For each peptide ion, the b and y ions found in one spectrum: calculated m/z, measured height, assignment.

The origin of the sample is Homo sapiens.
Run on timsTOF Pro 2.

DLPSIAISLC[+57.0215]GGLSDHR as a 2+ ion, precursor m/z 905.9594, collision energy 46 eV
312.178,9999 <y2>|326.171,5605 <b3>|413.203,6035 <b4>|514.237,7758 <y4>|
526.287,7153 <b5>|597.324,8622 <b6>|627.321,6635 <y5>|684.342,3879 <y6>|
710.408,9135 <b7>|741.364,3706 <y7>|797.440,6293 <b8>|901.394,4567 <y8>|
1014.479,5776 <y9>|1101.511,7240 <y10>|1127.577,5000 <b11>|1214.595,7587 <y11>|
1285.632,2069 <y12>|1398.716,3535 <y13>|1582.801,1551 <y15>

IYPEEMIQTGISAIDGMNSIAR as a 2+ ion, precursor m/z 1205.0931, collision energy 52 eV
446.272,6664 <y4>|503.250,4533 <b4>|560.315,8798 <y5>|632.293,8266 <b5>|
748.377,9467 <y7>|763.333,9330 <b6>|863.404,3601 <y8>|876.417,4799 <b7>|
976.488,6533 <y9>|1004.476,6264 <b8>|1047.525,6401 <y10>|1105.523,8266 <b9>|
1134.557,8534 <y11>|1162.545,7465 <b10>|1247.641,9999 <y12>|1275.629,9467 <b11>|
1304.663,7734 <y13>|1405.710,1333 <y14>|1533.769,3733 <y15>

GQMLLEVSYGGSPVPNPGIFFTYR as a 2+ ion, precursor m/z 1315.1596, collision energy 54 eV
543.296,5185 <b5>|586.298,6562 <y4>|672.339,5624 <b6>|733.367,5185 <y5>|
771.407,4812 <b7>|858.439,687 <b8>|1000.525,9999 <y8>|1135.545,3686 <b11>|
1211.621,3061 <y10>|1222.577,3374 <b12>|1407.742,3625 <y12>|1418.698,3813 <b14>

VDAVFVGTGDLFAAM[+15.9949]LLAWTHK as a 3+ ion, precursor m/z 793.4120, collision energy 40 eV
215.103,6855 <b2>|284.172,9999 <y2>|286.140,2656 <b3>|532.277,8393 <b5>|
631.345,3147 <b6>|997.514,4755 <y18²⁺>|1015.539,4406 <y8>|1086.576,7621 <y9>|
1157.614,2937 <y10>

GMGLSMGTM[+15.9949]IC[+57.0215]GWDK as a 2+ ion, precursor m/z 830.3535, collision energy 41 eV
246.091,5497 <b3>|359.175,9999 <b4>|446.207,4665 <b5>|448.219,1888 <y3>|
505.241,4555 <y4>|577.247,4777 <b6>|634.269,3945 <b7>|665.271,4389 <y5>|
778.355,1333 <y6>|925.391,3444 <y7>|1026.438,3222 <y8>|1083.460,5331 <y9>|
1155.467,3056 <b11>|1212.488,3110 <b12>|1214.500,3332 <y10>|1301.532,4721 <y11>|
1398.567,2055 <b13>|1414.616,3388 <y12>|1471.638,4055 <y13>

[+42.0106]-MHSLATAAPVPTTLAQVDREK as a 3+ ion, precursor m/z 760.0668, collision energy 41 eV
311.117,6791 <b2>|377.681,5629 <b7²⁺>|387.709,4975 <y6²⁺>|398.149,4650 <b3>|
413.200,5253 <b8²⁺>|432.257,5117 <y3>|461.726,2744 <b9²⁺>|511.233,3396 <b4>|
511.260,5722 <b10²⁺>|547.283,3999 <y4>|559.787,4140 <b11²⁺>|580.817,4140 <y10²⁺>|
582.270,4929 <b5>|629.344,9999 <y11²⁺>|646.352,4465 <y5>|683.318,5209 <b6>|
727.404,2697 <y13²⁺>|754.355,3442 <b7>|762.923,6606 <y14²⁺>|774.410,2929 <y6>|
798.441,2464 <y15²⁺>|825.392,6928 <b8>|845.448,4094 <y7>|848.965,3442 <y16²⁺>|
884.484,5766 <y17²⁺>|922.445,2883 <b9>|958.532,2279 <y8>|1021.514,5209 <b10>|
1059.579,1581 <y9>|1160.627,4372 <y10>|1257.680,4187 <y11>|1433.746,2232 <b14>|
1453.801,4094 <y13>

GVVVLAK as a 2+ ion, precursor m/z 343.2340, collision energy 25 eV
218.150,9999 <y2>|331.234,5410 <y3>|355.234,529 <b4>|430.302,6176 <y4>|
529.371,3352 <y5>

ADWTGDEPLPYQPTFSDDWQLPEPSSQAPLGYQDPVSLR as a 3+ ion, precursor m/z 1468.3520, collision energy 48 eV
686.383,3820 <y6>|970.989,2802 <y18²⁺>|985.426,4521 <b9>|1027.531,4585 <y19²⁺>|
1245.542,4521 <b11>|1470.654,9999 <b13>|1530.791,5414 <y14>|1579.757,8217 <y28²⁺>

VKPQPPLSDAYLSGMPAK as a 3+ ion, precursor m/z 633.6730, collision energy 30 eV
315.203,3193 <y3>|352.194,3051 <y7²⁺>|446.243,1473 <y4>|453.282,3298 <b4>|
481.769,3264 <b9²⁺>|503.265,2175 <y5>|517.287,3332 <b10²⁺>|550.335,2737 <b5>|
590.297,9999 <y6>|598.819,3298 <b11²⁺>|647.388,1999 <b6>|655.361,4665 <b12²⁺>|
698.877,3650 <b13²⁺>|703.381,4877 <y7>|723.869,4174 <y14²⁺>|760.472,3122 <b7>|
836.424,2386 <y16²⁺>|847.504,3894 <b8>|866.444,3017 <y8>|937.481,2983 <y9>|
962.531,2876 <b9>|1033.568,3755 <b10>|1052.508,2842 <y10>|1139.540,1719 <y11>|
1196.631,1544 <b11>

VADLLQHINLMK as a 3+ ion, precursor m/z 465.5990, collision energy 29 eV
399.224,2019 <b4>|442.245,433 <y7²⁺>|498.787,4567 <y8²⁺>|502.780,3174 <b9²⁺>|
505.280,1634 <y4>|555.329,6201 <y9²⁺>|612.842,3894 <y10²⁺>|618.364,3318 <y5>|
648.361,4423 <y11²⁺>|755.423,9999 <y6>|883.482,3364 <y7>|996.566,4326 <y8>|
1117.636,433 <b10>